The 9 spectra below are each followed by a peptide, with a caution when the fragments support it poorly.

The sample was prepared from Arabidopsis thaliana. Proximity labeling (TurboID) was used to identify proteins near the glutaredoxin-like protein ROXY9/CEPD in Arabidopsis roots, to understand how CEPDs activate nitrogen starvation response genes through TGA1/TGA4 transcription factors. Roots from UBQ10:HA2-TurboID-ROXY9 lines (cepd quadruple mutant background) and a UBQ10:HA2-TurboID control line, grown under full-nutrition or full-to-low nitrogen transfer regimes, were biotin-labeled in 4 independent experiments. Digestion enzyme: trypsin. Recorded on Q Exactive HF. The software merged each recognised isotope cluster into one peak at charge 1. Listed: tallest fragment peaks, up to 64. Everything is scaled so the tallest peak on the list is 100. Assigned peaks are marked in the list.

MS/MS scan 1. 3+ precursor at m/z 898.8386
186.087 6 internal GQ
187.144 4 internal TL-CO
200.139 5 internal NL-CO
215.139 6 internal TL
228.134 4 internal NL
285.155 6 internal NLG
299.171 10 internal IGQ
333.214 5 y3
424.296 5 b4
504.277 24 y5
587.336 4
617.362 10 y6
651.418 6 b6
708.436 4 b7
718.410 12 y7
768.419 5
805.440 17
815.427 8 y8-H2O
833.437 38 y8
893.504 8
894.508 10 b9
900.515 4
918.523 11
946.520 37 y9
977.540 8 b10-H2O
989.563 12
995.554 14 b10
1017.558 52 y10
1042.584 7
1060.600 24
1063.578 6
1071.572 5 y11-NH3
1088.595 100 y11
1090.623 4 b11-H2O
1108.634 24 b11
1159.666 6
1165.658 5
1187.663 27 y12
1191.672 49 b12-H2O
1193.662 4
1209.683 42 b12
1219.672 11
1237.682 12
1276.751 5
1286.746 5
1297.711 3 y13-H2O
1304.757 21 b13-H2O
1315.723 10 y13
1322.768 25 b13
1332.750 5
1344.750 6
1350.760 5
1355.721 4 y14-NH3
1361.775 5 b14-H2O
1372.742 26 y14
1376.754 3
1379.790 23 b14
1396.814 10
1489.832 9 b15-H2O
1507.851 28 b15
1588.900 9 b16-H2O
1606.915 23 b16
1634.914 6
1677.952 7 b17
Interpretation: KPVVNLGGETLTIGQVAAIS(+27.99)TIGNSVK
Match confidence: highly likely
Theoretical neutral mass: 2693.4963 Da

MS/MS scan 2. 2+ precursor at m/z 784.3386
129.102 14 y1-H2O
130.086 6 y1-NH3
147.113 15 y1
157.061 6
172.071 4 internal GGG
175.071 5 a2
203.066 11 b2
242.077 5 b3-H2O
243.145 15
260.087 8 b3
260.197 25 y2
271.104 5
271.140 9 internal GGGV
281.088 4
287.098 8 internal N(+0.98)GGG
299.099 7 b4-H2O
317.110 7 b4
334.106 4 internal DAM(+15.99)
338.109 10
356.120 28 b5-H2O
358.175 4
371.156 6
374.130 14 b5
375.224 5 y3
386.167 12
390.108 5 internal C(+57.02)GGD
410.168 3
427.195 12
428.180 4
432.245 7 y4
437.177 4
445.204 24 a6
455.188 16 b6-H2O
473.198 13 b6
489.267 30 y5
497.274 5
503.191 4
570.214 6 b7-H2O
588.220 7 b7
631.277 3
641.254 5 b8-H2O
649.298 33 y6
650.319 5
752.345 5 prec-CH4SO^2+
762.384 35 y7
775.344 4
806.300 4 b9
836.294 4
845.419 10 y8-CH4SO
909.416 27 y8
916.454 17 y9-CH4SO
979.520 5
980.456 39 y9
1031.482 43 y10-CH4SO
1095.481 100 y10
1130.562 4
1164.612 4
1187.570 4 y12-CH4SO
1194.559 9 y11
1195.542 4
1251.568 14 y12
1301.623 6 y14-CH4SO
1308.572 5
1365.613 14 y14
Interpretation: SN(+0.98)GGGVDAM(+15.99)LC(+57.02)GGDIK
Match confidence: highly likely
Theoretical neutral mass: 1566.6654 Da

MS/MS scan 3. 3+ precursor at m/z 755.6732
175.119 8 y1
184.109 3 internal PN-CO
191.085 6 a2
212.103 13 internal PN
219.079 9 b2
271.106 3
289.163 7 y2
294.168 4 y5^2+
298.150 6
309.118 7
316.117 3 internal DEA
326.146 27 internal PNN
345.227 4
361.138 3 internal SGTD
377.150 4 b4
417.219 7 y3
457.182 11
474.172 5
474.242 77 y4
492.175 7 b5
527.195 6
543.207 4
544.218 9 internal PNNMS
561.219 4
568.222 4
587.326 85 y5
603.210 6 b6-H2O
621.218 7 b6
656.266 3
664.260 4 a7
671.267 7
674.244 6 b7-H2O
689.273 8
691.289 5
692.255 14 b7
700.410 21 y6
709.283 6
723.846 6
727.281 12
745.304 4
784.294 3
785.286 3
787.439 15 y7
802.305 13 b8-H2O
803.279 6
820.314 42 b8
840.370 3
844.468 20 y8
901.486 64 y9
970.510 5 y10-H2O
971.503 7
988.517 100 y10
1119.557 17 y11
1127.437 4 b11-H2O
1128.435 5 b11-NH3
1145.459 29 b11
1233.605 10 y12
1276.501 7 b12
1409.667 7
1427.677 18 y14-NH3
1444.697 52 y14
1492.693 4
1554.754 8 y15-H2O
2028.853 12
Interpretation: MSGTDEAQPNNMSGGSIIGQNR at M+1
Match confidence: almost certain
Theoretical neutral mass: 2262.9957 Da

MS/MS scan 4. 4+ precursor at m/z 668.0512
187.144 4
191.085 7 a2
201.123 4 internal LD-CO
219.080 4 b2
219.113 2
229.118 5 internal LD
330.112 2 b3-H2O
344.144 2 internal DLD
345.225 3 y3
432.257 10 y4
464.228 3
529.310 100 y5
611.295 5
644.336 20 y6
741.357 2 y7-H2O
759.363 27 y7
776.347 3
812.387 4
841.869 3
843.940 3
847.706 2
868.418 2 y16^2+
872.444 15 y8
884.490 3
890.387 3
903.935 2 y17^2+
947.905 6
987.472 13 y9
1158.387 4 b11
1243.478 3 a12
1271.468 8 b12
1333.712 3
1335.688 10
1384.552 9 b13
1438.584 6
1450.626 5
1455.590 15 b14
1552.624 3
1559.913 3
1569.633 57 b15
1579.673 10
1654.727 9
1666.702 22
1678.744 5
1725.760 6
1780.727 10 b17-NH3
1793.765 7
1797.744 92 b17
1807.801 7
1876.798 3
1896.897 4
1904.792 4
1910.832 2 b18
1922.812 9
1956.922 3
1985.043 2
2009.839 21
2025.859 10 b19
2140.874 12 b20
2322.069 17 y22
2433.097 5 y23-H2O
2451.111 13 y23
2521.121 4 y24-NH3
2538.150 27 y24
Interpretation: MSEGQAMQAGELIANLDLDDPSAVR and a calcium ion in place of two protons (+37.947 Da), position not fixed by the fragments
Match confidence: highly likely

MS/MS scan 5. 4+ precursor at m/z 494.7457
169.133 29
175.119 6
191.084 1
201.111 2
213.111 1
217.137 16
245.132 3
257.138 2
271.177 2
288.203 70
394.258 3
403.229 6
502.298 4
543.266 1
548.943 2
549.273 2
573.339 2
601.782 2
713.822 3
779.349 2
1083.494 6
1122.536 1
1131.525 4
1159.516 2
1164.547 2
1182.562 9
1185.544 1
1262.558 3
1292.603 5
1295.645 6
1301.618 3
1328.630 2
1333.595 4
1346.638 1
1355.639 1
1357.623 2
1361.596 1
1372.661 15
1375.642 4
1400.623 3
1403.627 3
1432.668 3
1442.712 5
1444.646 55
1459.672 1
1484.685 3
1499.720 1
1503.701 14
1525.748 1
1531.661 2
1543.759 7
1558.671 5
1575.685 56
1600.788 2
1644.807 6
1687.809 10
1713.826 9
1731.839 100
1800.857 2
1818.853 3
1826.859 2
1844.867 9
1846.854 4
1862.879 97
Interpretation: none found

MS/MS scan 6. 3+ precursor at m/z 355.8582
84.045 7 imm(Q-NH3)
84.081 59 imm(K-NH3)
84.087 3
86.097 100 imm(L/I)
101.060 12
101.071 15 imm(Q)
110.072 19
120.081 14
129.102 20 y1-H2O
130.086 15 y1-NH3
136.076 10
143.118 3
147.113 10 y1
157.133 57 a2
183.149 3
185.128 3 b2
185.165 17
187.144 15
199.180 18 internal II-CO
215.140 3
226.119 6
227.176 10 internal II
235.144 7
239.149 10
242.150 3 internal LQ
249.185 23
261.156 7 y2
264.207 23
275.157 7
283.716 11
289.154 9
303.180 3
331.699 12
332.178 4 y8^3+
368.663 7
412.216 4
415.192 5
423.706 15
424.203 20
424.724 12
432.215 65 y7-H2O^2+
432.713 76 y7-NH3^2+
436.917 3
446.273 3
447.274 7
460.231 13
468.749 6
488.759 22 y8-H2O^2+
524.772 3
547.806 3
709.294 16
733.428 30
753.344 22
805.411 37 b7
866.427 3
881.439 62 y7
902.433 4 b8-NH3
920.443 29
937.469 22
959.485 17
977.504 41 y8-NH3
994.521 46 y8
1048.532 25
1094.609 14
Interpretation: AIILQIDNK with a calcium ion in place of two protons (+37.947 Da); the site is not settled
Match confidence: more likely than not

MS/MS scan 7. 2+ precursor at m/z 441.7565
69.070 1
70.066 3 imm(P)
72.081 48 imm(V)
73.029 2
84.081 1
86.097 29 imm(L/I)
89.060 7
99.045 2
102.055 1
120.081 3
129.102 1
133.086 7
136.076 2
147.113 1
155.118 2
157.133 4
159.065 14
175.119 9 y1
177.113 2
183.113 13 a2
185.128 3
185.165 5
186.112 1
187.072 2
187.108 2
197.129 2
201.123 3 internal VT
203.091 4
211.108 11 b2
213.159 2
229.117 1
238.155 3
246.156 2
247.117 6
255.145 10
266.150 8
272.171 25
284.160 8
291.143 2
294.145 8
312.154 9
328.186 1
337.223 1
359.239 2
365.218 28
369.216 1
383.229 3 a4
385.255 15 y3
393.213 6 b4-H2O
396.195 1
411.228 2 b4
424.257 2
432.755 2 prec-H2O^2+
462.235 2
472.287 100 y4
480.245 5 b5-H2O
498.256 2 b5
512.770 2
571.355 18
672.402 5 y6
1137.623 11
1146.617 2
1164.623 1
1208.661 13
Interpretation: E(-18.01)VVTSPLR
Match confidence: about even
Other contenders: EVVT(-18.01)SPLR - less likely; EVVT(-18.01)SLPR - less likely

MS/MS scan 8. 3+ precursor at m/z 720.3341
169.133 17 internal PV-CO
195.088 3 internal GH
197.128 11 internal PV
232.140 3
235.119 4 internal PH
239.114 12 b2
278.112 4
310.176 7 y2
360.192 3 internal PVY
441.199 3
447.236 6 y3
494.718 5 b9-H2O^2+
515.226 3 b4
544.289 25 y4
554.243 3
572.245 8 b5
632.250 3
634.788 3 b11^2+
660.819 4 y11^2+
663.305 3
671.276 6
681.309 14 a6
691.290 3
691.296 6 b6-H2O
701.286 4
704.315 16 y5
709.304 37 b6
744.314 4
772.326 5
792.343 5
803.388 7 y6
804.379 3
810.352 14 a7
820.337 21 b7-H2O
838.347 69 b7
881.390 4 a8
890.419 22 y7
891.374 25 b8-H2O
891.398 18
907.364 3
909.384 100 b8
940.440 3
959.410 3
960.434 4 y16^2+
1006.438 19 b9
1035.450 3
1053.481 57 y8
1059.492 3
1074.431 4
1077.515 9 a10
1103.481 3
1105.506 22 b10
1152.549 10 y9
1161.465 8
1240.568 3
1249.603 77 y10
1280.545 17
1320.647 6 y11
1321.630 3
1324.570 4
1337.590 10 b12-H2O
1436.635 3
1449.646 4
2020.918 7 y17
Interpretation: HTFEGHEAPVYSVC(+57.02)PHYK at M+1
Match confidence: almost certain
Theoretical neutral mass: 2156.9738 Da

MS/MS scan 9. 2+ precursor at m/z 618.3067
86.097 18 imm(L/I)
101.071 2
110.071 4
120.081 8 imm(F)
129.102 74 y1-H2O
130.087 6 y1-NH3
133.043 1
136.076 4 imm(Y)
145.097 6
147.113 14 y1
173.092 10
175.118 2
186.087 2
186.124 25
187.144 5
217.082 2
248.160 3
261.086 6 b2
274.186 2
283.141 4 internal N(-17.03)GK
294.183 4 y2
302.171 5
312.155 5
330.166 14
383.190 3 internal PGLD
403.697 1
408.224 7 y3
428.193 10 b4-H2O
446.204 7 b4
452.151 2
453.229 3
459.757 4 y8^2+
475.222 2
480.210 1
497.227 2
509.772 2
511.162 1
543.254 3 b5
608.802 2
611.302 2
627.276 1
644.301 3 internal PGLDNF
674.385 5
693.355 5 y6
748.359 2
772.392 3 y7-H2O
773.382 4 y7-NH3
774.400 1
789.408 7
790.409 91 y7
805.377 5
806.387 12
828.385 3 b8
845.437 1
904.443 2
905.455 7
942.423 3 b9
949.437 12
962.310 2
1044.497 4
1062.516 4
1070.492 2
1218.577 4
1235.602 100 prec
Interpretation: YN(-17.03)GKPGLDNFK
Match confidence: more likely than not